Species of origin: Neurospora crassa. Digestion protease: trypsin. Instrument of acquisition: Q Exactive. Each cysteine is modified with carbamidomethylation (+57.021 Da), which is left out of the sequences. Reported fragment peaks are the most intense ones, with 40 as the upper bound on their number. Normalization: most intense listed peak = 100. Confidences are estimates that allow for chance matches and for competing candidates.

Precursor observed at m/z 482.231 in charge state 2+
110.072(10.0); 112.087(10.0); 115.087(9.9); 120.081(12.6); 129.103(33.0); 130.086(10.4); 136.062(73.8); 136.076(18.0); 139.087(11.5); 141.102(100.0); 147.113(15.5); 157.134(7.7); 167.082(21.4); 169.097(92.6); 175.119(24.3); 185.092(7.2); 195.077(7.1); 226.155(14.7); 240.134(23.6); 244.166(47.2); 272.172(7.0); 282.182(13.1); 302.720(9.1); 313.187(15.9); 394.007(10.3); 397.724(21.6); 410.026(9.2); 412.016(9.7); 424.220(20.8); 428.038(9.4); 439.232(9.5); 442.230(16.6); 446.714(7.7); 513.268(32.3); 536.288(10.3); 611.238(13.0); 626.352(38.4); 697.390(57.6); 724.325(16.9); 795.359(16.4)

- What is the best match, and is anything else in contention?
  APALAES[+79.9663]PK
P(correct): 0.99

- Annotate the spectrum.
  129.10	y1-18
130.09	y1-17
141.10	a2
147.11	y1
169.10	b2
226.16	y2-18
240.13	b3
244.17	y2
282.18	internal PAL
313.19	y3-98
397.72	y8-98(2+)
442.23	y4-98
446.71	y8(2+)
513.27	y5-98
611.24	y5
626.35	y6-98
697.39	y7-98
724.33	y6
795.36	y7

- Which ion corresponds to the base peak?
  That peak, m/z 141.102, is a2: the first 2 residues (AP), charge 1+, minus CO.

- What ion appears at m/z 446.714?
  Peak m/z 446.714 -> y8(2+): the last 8 residues (PALAESPK), charge 2+.

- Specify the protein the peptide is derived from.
  Polarized growth protein Boi2 (NCU06648, Q7S7I3), residues 488 to 496.

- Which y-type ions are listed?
  y1, y2, y5, y6, y7 and y8.